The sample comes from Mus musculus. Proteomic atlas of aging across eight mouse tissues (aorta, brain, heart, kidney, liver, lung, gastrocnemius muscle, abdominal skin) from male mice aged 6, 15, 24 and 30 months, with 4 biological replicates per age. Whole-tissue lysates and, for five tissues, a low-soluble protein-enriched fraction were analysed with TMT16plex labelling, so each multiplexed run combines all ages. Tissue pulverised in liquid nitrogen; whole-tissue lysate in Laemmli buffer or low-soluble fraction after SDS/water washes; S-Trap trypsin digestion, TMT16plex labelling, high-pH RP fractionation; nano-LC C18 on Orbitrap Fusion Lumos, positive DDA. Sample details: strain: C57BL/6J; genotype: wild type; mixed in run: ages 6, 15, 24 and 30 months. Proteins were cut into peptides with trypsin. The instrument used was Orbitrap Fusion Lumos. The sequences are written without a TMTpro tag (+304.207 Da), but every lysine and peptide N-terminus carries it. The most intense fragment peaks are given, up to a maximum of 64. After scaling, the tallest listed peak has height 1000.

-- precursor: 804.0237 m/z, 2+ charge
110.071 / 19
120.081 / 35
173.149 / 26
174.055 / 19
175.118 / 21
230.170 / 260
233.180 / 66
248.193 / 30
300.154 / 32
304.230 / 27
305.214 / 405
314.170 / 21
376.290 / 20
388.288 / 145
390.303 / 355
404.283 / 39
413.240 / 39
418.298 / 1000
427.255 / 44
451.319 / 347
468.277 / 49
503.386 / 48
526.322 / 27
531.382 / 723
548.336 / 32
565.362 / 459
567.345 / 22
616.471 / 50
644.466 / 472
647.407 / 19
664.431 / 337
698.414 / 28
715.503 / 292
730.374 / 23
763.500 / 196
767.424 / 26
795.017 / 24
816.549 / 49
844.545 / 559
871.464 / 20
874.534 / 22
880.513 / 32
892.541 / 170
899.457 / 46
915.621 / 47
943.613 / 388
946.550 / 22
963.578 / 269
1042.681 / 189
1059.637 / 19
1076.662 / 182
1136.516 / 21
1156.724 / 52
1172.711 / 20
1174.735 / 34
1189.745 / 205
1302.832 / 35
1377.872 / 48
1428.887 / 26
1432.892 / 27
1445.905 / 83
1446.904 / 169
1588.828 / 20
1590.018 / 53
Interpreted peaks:
  451.319 y1 +K
  565.362 y2 +N
  664.431 y3 +V
  763.500 y4 +V
  892.541 y5 +E
  963.578 y6 +A
  1076.662 y7 +I
  1189.745 y8 +I
  418.298 b1 +I
  531.382 b2 +I
  644.466 b3 +I
  715.503 b4 +A
  844.545 b5 +E
  943.613 b6 +V
  1042.681 b7 +V
  1156.724 b8 +N
  548.336 y2-NH3
  647.407 y3-NH3
  874.534 y5-H2O
  946.550 y6-NH3
  1059.637 y7-NH3
  1172.711 y8-NH3
  390.303 a1
  503.386 a2
  616.471 a3
  816.549 a5
  915.621 a6
  795.017 p-H2O++
  300.154 AEV internal
  314.170 IAE internal
  413.240 IAEV internal
  427.255 IIAE internal
  305.214 intact tag
Rank 1: IIIAEVVNK (prob. 99%)
PTMs: only the fixed ones
Chemical formula: C62[13C]14H133N13[15N]4O19
Precursor error: +0.9 ppm
Cleavages seen: 8 of 8
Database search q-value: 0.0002
Protein match: Unconventional myosin-Ib (Myo1b, P46735)
Position in protein: 958-966
Organism: Mus musculus